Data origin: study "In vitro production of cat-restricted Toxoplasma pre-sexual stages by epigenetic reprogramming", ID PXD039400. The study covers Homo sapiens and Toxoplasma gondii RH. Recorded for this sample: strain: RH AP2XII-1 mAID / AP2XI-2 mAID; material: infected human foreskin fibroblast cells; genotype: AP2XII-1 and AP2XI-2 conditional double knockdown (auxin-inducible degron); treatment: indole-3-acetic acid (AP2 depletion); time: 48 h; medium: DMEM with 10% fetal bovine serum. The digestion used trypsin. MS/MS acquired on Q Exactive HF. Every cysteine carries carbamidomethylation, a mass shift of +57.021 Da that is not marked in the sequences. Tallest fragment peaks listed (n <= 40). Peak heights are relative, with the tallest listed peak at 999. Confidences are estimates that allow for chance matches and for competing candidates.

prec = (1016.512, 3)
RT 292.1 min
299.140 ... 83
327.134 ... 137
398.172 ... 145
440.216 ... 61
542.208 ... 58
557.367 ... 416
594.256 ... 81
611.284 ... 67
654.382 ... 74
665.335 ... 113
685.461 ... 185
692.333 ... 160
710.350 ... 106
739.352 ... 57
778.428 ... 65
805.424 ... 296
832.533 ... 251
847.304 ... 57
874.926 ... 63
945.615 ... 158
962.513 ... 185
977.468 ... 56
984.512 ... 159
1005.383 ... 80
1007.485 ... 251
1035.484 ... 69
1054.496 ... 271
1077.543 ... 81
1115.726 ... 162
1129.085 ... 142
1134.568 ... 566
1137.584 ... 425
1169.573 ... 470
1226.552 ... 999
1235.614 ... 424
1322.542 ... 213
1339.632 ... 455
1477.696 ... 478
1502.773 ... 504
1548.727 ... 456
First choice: YYAVNVPLNDGM(ox)DDDSFVALFKPVITK - 90%
Mods: oxidation on M12; Bonds covered: 9 of 26; Source protein: Histone deacetylase (BN1205_068190, A0A0F7V6N9); Protein positions: 222-248; Measured neutral mass: 3046.514 Da; Residues whose order the peaks leave open: V4-N5, P7-F17, V18-A19, P23-K27
Peak identities: a2 (299.140), b2 (327.134), b3 (398.172), int PLND (440.216), y5 (557.367), b5-NH3 (594.256), b5 (611.284), y6 (685.461), b6 (710.350), y7 (832.533), y8 (945.615), y10 (1115.726)